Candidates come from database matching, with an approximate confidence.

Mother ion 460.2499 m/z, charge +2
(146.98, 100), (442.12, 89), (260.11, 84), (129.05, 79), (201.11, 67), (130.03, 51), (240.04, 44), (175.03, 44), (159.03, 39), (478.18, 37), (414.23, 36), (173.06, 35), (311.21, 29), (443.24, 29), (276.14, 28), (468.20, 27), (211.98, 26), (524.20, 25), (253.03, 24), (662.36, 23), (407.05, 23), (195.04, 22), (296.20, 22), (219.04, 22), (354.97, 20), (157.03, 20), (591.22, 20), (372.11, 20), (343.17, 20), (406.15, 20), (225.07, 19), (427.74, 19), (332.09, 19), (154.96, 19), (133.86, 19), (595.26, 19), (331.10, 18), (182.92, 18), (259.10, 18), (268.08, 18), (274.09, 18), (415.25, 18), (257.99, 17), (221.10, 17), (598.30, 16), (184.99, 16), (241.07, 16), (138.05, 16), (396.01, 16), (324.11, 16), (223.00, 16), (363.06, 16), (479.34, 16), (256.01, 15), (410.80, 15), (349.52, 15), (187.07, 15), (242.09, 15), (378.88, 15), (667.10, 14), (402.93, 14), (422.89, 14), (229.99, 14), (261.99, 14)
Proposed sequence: EQAIAM[Oxidation]LK, almost certain
Elemental formula: C39H70N10O13S; Error: +0.9 ppm; Share of listed intensity explained: 35%; From protein: Tensin-3 (TNS3, Q68CZ2); Protein positions: 1180-1187; Taxon: Homo sapiens; Neutral mass: 918.485 Da; Order taken from the database: E1-Q2
Labelled peaks: 146.98 [y1]; 442.12 [b4]; 260.11 [y2]; 129.05 [y1-H2O]; 240.04 [b2-H2O or y4(2+)]; 478.18 [y4]; 443.24 [b4 iso1]; 662.36 [y6]; 407.05 [y3]; 296.20 [y5(2+)]; 591.22 [y5]; 257.99 [b2]; 479.34 [y4 iso1]; 229.99 [a2]

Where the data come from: Sample species: Homo sapiens. The sample: run type: fraction series; material: subcutaneous adipose tissue; fraction: gel slice 1. Digestion: trypsin. Instrument used: Orbitrap Fusion Lumos. Fragment tolerance: 0.5 m/z.